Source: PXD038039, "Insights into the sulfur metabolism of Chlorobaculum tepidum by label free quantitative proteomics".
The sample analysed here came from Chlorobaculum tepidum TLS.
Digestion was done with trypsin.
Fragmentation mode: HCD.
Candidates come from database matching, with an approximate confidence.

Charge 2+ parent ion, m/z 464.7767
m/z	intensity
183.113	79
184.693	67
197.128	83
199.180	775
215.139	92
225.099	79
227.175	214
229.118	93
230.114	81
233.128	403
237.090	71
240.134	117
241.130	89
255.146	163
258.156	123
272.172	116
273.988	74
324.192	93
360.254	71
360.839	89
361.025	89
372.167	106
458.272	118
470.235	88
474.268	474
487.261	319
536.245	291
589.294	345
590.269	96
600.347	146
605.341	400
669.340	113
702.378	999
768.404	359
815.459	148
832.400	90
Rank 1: LILDALDR
Probability correct: 99%
Formula: C41H73N11O13; Calculated mass: 927.5389 Da; Share of listed intensity explained: 43%; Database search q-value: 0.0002; Protein: Sigma-54-dependent transcriptional regulator (CT0108, Q8KG60); Protein positions: 678-685; Neutral mass: 927.539 Da
Fragment assignments: a_2 199.180, b_2 227.175, int LD 229.118, y_4 474.268, y_5 589.294, y_6 702.378, y_7 815.459